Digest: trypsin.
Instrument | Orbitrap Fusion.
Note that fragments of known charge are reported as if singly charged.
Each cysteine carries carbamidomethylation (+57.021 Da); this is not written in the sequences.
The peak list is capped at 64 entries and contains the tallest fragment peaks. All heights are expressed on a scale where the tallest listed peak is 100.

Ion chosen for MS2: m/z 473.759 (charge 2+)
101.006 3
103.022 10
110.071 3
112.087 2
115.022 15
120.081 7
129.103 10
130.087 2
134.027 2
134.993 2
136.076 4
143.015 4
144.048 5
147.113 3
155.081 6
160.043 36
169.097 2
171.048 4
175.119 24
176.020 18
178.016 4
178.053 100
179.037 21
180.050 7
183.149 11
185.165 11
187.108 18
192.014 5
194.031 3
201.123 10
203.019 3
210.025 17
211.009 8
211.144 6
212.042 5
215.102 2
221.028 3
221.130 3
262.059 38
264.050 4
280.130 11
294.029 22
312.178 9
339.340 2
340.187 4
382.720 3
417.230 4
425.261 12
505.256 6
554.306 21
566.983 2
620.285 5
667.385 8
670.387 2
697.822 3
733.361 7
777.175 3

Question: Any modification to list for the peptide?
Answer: Yes. On the peptide: cyclisation to pyroglutamate on the N-terminus.

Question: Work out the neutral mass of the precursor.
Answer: With 1.00728 as the proton mass, (m/z − 1.00728) × 2 = 945.503 Da.

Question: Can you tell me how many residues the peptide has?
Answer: The peptide has 8 residues.

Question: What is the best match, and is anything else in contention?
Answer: (pyro)-QAPLELHR (confident)

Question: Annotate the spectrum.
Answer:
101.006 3 ?
103.022 10 ?
110.071 3 imm(H)
112.087 2 imm(R-NH3)
115.022 15 ?
120.081 7 ?
129.103 10 ?
130.087 2 ?
134.027 2 ?
134.993 2 ?
136.076 4 ?
143.015 4 ?
144.048 5 ?
147.113 3 ?
155.081 6 a2
160.043 36 ?
169.097 2 ?
171.048 4 ?
175.119 24 y1
176.020 18 ?
178.016 4 ?
178.053 100 ?
179.037 21 ?
180.050 7 ?
183.149 11 ?
185.165 11 ?
187.108 18 ?
192.014 5 ?
194.031 3 ?
201.123 10 ?
203.019 3 ?
210.025 17 ?
211.009 8 ?
211.144 6 ?
212.042 5 ?
215.102 2 ?
221.028 3 ?
221.130 3 ?
262.059 38 ?
264.050 4 ?
280.130 11 b3
294.029 22 ?
312.178 9 y2
339.340 2 ?
340.187 4 ?
382.720 3 y6²⁺
417.230 4 ?
425.261 12 y3
505.256 6 ?
554.306 21 y4
566.983 2 ?
620.285 5 ?
667.385 8 y5
670.387 2 ?
697.822 3 ?
733.361 7 ?
777.175 3 ?